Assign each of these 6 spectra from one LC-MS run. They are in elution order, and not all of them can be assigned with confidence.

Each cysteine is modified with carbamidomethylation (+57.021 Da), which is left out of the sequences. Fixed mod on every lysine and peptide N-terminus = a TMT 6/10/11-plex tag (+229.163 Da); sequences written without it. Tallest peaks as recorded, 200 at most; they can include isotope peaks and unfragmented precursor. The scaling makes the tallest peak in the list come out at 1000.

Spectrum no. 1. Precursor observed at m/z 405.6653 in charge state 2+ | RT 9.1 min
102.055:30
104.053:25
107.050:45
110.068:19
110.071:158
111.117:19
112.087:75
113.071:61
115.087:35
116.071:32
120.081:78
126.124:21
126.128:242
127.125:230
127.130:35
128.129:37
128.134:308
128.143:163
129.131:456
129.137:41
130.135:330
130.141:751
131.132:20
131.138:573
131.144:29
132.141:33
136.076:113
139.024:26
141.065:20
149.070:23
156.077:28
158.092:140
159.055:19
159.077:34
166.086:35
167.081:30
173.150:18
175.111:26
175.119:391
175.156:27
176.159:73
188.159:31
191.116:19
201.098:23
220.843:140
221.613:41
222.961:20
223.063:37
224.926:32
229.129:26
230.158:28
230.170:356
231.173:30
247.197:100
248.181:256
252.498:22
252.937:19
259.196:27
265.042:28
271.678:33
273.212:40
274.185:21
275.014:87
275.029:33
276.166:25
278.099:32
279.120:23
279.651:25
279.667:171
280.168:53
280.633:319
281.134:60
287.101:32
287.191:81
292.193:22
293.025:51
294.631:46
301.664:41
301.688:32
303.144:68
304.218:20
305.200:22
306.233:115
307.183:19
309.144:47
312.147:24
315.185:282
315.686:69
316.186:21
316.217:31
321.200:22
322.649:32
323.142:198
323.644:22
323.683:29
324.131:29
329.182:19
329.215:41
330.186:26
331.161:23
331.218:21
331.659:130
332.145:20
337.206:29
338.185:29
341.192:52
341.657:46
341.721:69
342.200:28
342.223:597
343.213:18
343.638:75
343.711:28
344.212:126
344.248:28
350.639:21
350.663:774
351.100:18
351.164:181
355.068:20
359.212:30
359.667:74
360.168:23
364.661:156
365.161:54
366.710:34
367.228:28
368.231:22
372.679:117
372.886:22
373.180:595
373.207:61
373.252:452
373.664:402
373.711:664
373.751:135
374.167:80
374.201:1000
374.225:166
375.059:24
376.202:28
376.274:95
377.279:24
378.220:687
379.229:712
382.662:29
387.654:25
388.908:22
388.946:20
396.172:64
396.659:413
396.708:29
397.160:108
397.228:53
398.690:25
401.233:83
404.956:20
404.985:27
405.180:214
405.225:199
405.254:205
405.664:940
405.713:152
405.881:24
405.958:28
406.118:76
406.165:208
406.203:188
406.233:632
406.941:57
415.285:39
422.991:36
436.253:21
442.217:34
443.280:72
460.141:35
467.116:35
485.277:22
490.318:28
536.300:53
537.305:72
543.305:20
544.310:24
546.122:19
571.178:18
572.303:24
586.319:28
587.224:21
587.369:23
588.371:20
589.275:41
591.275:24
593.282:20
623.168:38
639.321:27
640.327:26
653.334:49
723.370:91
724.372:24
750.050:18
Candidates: no confident match

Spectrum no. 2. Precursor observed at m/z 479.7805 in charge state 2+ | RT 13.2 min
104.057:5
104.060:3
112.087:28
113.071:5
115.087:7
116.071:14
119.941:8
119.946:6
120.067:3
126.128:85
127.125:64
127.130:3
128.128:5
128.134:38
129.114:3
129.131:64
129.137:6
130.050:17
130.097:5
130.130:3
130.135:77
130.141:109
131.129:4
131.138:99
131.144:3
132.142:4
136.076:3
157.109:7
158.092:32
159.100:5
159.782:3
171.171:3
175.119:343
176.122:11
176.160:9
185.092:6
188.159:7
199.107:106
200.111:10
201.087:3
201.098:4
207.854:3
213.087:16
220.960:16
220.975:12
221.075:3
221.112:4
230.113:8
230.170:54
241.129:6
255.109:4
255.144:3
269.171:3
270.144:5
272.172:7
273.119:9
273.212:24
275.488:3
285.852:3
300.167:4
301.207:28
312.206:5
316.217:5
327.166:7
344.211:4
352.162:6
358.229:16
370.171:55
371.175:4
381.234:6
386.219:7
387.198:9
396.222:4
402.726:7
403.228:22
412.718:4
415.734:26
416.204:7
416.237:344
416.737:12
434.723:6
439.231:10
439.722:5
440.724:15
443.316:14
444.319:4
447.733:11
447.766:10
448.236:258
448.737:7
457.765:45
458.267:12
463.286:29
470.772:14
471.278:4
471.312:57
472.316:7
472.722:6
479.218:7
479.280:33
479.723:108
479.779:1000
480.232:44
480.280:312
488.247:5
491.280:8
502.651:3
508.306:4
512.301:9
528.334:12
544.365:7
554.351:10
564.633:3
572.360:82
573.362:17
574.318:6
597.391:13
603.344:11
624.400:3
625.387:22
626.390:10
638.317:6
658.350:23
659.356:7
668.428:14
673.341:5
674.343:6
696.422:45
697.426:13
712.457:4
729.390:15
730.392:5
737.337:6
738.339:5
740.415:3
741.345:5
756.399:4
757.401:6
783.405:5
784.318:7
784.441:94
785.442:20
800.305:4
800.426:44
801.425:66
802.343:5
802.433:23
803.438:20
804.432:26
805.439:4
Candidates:
  AGITPDR	outside chance
Matched peaks:
112.087  imm R-NH3
126.128  tag reporter
127.125  tag reporter
127.130  tag reporter
128.128  tag reporter
128.134  tag reporter
129.114  imm R
129.131  tag reporter
129.137  tag reporter
130.130  tag reporter
130.135  tag reporter
130.141  tag reporter
131.138  tag reporter
131.144  tag reporter
132.142  tag reporter iso1
157.109  y1-H2O
158.092  y1-NH3
175.119  y1
176.122  y1 iso1
230.170  tag ion
273.119  y2-NH3
273.212  a1
301.207  b1
358.229  b2
370.171  y3-NH3
371.175  y3-NH3 iso1
387.198  y3
443.316  a3
444.319  a3 iso1
470.772  parent-H2O 2+
471.278  parent-H2O 2+ iso1
471.312  b3
472.316  b3 iso1
479.779  parent 2+
480.280  parent 2+ iso1
488.247  y4
544.365  a4
554.351  b4-H2O
572.360  b4
573.362  b4 iso1
658.350  y6
659.356  y6 iso1
784.441  b6
785.442  b6 iso1

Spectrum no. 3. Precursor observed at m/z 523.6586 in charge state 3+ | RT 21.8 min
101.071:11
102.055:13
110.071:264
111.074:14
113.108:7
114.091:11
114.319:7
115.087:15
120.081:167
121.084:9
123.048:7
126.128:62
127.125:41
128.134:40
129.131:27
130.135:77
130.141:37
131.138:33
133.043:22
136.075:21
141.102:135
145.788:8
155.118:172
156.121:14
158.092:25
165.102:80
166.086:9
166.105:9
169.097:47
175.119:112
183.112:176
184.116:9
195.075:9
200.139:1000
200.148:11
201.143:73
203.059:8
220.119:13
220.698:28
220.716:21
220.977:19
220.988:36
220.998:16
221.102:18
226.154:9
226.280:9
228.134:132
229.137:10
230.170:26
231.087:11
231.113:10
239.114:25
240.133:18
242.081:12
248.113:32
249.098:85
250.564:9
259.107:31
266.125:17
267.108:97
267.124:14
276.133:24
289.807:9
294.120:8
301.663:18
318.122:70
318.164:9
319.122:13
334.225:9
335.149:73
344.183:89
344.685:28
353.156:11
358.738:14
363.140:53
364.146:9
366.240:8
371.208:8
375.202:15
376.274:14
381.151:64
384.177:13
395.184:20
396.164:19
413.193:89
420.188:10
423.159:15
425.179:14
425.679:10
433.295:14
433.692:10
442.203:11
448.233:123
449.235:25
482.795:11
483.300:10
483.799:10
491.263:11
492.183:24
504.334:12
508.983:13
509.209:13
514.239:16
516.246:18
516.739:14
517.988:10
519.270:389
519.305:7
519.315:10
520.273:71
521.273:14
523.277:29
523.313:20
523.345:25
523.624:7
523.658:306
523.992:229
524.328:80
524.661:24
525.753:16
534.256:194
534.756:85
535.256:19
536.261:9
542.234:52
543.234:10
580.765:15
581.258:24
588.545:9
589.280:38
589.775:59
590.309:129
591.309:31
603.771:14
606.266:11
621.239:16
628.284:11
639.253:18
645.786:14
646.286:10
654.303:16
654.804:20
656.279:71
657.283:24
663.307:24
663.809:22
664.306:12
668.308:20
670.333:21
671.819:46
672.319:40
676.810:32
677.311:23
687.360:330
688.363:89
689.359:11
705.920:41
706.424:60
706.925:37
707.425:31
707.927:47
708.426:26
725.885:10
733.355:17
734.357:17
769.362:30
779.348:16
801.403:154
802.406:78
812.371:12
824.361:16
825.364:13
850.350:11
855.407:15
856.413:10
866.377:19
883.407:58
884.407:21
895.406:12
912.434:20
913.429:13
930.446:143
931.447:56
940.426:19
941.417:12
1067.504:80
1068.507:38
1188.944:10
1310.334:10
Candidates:
  KEFTTAGK	uncertain
Matched peaks:
102.055  imm E
120.081  imm F
121.084  imm F iso1
126.128  tag reporter
127.125  tag reporter
128.134  tag reporter
129.131  tag reporter
130.135  tag reporter
130.141  tag reporter
131.138  tag reporter
230.170  tag ion
358.738  b2 2+
376.274  y1
433.295  y2
482.795  b4 2+
483.300  b4 2+ iso1
483.799  b4 2+ iso2
504.334  y3
517.988  parent-NH3 3+
523.658  parent 3+
523.992  parent 3+ iso1
524.328  parent 3+ iso2
524.661  parent 3+ iso3
706.424  y5
707.425  y5 iso1
708.426  y5 iso2

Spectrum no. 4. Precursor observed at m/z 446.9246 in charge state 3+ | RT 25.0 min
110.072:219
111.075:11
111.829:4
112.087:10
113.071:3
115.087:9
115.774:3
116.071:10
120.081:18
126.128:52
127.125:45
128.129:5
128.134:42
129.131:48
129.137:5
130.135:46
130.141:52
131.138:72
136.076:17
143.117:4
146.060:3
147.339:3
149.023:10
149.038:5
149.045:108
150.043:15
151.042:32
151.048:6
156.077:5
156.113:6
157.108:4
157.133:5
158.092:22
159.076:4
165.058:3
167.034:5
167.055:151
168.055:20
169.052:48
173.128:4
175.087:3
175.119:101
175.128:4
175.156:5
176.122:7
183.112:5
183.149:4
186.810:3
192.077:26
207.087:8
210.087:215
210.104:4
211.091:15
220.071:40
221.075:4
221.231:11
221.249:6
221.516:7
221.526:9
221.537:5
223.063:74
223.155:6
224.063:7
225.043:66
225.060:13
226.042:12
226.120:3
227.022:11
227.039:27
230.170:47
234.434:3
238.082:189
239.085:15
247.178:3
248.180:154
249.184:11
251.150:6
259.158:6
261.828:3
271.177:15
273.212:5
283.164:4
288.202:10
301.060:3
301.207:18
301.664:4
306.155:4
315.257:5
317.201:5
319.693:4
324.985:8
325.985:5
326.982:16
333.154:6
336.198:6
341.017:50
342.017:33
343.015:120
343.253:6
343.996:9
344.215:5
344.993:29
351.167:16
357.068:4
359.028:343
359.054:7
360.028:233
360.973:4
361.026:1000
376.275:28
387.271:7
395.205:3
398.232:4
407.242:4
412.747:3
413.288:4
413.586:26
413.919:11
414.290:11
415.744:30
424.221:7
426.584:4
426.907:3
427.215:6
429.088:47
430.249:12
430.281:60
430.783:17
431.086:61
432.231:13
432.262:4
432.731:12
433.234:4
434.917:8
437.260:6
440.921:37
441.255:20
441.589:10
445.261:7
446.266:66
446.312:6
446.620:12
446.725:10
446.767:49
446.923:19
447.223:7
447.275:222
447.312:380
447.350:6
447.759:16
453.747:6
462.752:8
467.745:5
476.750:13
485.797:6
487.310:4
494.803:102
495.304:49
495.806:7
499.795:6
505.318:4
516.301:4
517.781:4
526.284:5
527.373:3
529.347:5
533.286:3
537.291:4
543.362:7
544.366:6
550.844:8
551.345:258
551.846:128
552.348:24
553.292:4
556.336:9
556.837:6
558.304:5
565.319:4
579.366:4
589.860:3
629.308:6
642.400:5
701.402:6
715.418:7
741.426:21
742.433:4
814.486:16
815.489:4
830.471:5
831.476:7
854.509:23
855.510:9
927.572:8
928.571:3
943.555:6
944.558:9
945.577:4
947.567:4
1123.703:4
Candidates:
  ISSLSGNYIR	uncertain
Matched peaks:
112.087  imm R-NH3
126.128  tag reporter
127.125  tag reporter
128.129  tag reporter
128.134  tag reporter
129.131  tag reporter
129.137  tag reporter
130.135  tag reporter
130.141  tag reporter
131.138  tag reporter
136.076  imm Y
157.108  y1-H2O
158.092  y1-NH3
175.119  y1
176.122  y1 iso1
230.170  tag ion
271.177  y2-NH3
283.164  y4 2+
288.202  y2
315.257  a1
343.253  b1
430.281  b2
440.921  parent-H2O 3+
441.255  parent-H2O 3+ iso1
441.589  parent-H2O 3+ iso2
446.923  parent 3+
565.319  y4

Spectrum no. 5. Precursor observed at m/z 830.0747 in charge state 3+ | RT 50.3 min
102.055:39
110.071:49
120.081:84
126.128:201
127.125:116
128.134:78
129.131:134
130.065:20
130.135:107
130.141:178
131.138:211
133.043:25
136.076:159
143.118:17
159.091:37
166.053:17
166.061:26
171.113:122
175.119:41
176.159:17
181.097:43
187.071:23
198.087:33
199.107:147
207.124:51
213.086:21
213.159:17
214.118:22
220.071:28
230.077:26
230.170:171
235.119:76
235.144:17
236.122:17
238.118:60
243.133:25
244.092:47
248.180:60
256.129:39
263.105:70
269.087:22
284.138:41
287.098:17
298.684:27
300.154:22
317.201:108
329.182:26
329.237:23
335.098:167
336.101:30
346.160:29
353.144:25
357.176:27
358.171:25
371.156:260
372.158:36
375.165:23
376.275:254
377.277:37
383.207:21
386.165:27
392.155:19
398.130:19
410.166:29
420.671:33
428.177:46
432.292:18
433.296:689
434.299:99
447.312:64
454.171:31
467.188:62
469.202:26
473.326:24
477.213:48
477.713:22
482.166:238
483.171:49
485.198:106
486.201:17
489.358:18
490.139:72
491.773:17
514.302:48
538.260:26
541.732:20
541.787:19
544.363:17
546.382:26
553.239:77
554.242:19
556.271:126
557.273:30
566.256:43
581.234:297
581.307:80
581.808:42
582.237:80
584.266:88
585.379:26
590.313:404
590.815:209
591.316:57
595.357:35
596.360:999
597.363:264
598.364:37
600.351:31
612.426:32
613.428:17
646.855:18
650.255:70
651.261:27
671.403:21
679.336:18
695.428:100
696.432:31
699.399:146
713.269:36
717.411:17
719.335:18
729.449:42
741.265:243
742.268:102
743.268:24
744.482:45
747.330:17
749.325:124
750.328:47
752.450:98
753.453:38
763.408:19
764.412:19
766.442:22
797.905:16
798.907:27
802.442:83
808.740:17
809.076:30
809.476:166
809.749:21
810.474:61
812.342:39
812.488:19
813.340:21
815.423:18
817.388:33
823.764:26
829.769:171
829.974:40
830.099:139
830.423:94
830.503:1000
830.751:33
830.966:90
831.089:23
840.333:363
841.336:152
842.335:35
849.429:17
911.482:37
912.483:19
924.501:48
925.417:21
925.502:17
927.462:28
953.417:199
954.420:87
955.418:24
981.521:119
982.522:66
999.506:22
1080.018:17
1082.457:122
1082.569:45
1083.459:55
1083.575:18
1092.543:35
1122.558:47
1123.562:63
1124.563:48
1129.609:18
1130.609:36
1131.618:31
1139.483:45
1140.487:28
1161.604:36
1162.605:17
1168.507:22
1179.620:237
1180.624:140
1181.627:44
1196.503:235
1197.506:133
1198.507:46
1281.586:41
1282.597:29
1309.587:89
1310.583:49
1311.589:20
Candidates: no peptide assigned

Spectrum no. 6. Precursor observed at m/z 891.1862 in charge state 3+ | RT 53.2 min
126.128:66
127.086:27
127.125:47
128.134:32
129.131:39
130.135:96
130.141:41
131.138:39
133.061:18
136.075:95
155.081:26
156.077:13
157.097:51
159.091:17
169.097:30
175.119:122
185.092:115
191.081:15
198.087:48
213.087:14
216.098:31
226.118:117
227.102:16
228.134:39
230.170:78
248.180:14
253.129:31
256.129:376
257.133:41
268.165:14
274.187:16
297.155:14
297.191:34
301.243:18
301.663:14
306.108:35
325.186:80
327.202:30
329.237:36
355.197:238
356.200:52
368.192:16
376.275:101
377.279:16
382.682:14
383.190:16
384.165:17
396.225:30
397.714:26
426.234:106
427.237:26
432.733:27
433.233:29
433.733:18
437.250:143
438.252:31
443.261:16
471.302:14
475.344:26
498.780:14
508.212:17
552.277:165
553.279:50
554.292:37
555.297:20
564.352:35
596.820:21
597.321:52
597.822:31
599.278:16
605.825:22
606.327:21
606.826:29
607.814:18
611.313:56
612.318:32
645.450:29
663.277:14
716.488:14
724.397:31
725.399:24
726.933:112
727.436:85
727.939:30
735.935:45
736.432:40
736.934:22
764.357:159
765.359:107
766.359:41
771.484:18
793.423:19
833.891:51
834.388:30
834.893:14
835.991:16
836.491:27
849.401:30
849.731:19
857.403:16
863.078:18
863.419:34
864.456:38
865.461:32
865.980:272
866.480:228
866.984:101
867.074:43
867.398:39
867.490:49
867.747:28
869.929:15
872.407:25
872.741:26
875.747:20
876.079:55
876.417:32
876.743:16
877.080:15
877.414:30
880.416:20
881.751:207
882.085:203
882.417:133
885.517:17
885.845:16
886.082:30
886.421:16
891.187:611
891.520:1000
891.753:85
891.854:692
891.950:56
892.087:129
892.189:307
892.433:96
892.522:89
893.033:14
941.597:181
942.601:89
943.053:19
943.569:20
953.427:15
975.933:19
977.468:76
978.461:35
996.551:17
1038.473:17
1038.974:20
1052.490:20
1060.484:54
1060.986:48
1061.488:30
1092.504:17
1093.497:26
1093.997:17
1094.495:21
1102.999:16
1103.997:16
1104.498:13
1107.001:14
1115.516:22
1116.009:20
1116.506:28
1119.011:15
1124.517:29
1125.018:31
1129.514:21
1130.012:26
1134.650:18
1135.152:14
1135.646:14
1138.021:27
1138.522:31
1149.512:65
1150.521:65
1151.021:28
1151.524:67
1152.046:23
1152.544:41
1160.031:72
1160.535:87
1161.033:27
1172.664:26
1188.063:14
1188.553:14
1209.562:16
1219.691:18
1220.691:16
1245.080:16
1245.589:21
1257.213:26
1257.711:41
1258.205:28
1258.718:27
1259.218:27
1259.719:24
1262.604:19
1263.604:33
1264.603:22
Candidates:
  VSELISLRPLDYDPQAGLVK	probable
Elemental formula: C116[13C]8H205N27[15N]2O35 | Bond coverage: 10 of 19 | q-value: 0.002 | Stretches of unproven order: S2-I5, S6-R8, L10-D11, Y12-D13, P14-Q15, G17-L18
Matched peaks:
126.128  tag reporter
127.125  tag reporter
128.134  tag reporter
129.131  tag reporter
130.135  tag reporter
130.141  tag reporter
131.138  tag reporter
136.075  imm Y
230.170  tag ion
301.243  a1
329.237  b1
376.275  y1
377.279  y1 iso1
471.302  y7 2+
475.344  y2
564.352  b8 2+
645.450  y4
716.488  y5
724.397  y11 2+
726.933  b11 2+
727.436  b11 2+ iso1
727.939  b11 2+ iso2
771.484  b5
865.980  b13 2+
866.480  b13 2+ iso1
866.984  b13 2+ iso2
867.490  b13 2+ iso3
885.517  parent-NH3 3+
885.845  parent-NH3 3+ iso1
891.187  parent 3+
891.520  parent 3+ iso1
891.854  parent 3+ iso2
892.189  parent 3+ iso3
941.597  y7
942.601  y7 iso1
1219.691  y9
1220.691  y9 iso1

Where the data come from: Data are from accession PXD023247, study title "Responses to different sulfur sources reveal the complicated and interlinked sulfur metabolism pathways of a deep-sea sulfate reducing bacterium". The origin of the sample is Oceanidesulfovibrio marinus. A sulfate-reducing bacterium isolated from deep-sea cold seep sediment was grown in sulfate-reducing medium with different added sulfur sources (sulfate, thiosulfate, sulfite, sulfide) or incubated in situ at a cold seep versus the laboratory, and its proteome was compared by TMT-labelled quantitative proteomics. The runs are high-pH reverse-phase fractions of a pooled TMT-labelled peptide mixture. Sample conditions: run type: fraction series; strain: CS1; material: cells. Proteins were cut into peptides with trypsin. Note that the data were acquired on Q Exactive Plus with HCD fragmentation.